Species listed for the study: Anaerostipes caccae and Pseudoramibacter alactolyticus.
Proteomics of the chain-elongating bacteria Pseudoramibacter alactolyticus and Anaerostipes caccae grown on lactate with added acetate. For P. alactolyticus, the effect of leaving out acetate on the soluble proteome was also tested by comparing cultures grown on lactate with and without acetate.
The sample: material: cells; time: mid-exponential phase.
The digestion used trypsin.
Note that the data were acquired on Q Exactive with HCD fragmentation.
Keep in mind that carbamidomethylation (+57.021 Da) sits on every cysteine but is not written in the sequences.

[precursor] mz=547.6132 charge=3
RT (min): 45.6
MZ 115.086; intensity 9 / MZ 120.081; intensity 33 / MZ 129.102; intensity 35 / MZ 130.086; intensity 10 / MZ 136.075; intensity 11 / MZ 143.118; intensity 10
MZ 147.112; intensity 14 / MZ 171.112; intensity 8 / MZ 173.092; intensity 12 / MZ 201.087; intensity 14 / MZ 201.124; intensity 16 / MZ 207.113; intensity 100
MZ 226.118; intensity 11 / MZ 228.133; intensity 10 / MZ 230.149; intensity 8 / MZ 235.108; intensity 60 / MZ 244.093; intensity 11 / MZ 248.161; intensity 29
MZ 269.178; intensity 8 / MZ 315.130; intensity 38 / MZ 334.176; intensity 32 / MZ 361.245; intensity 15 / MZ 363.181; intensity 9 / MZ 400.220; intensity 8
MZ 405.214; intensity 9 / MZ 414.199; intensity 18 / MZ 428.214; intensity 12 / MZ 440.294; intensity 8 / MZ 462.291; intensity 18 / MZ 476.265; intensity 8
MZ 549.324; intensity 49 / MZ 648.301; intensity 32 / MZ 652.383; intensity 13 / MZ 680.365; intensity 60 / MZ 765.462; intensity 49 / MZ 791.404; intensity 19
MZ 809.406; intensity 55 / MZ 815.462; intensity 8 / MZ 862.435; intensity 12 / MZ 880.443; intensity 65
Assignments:
| m/z | ion |
|---|---|
| 120.081 | F immonium |
| 129.102 | y1-H2O |
| 130.086 | y1-NH3 |
| 143.118 | internal VA-CO |
| 147.112 | y1 |
| 171.112 | internal VA |
| 173.092 | internal AE-CO |
| 201.087 | internal AE |
| 207.113 | a2 |
| 228.133 | internal VAG |
| 230.149 | y2-H2O |
| 235.108 | b2 |
| 244.093 | internal GAD |
| 248.161 | y2 |
| 315.130 | internal AGAD |
| 334.176 | b3 |
| 361.245 | y3 |
| 405.214 | b4 |
| 462.291 | y4 |
| 549.324 | y5 |
| 648.301 | b7 |
| 680.365 | y6 |
| 791.404 | y7-H2O |
| 809.406 | y7 |
| 862.435 | y8-H2O |
| 880.443 | y8 |
Interpretation: SFVAGADIAEMSTLTK
Probability: 0.99
Mods: none | Calculated mass: 1639.8127 Da | Mass error: +3.1 ppm | Share of listed intensity explained: 80% | Bond coverage: 12 of 15 | Protein match: short-chain-enoyl-CoA hydratase (crt, B0M9N3) | Stretches of unproven order: S1-F2, G5-D7